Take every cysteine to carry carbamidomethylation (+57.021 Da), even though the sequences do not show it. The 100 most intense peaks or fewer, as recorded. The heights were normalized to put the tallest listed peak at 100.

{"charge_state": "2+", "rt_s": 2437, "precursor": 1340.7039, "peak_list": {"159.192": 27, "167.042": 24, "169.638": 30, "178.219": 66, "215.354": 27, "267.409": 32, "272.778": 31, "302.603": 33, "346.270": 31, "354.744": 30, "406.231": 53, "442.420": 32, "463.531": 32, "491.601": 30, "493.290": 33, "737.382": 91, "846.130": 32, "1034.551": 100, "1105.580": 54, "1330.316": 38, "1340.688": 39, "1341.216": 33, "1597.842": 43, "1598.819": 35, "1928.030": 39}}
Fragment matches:
- 406.231: y4
- 737.382: y7 +PAY
- 1034.551: y10 +PLS
- 1105.580: y11 +A
- 1597.842: y16
Top candidate: NGGGSIVNIASIHGQVAAPLSPAYTASK (uncertain)

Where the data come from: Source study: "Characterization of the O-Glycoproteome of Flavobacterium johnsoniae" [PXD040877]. The sample was prepared from Flavobacterium johnsoniae UW101. Recorded for this sample: strain: UW101; extract: SDS-PAGE gel bands, trypsin digest. Digestion: trypsin. For these measurements the instrument was Orbitrap Fusion Lumos.